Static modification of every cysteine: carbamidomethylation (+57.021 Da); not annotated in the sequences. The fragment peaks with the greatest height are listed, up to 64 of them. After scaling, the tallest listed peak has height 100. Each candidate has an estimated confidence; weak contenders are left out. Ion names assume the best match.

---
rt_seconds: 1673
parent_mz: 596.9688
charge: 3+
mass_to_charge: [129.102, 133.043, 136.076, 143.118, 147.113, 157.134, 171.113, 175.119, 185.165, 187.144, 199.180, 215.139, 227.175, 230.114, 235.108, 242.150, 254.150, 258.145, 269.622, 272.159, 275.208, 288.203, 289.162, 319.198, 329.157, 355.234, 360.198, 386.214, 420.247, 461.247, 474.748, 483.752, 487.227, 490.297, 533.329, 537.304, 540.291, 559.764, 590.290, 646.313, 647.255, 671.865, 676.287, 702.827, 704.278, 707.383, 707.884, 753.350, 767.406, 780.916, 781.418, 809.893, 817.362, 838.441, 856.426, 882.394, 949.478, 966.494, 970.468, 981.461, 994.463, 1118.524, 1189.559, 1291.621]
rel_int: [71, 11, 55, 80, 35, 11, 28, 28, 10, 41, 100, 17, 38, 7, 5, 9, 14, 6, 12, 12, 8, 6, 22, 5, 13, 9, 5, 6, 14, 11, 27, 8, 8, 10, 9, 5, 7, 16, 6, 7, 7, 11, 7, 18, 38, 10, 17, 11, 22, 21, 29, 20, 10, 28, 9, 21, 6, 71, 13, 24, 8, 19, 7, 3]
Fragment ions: 136.076 is imm(Y), 143.118 is a2, 171.113 is b2, 175.119 is y1, 254.150 is b3-H2O, 272.159 is b3, 289.162 is y2, 360.198 is y3, 461.247 is y4, 590.290 is y5, 702.827 is y12²⁺, 753.350 is y6, 809.893 is y14²⁺, 882.394 is y7
Proposed sequence: GITINSAHIEYETANR
Certainty: 99%
Alternative assignments: none found
Chemical formula: C76H121N23O27
Calculated monoisotopic mass: 1787.8802 Da
Precursor neutral mass: 1787.885 Da
Stretches of unproven order: G1-I2, N5-I9
Likely interfering peptide: IIQAGGYTTIR/2 at m/z 596.84, with 227.175 is b2, 288.203 is y2, 355.234 is b3, 490.297 is y4, 767.406 is y7, 838.441 is y8, 966.494 is y9

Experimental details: The proteins were cleaved with trypsin. For these measurements the instrument was Q Exactive HF.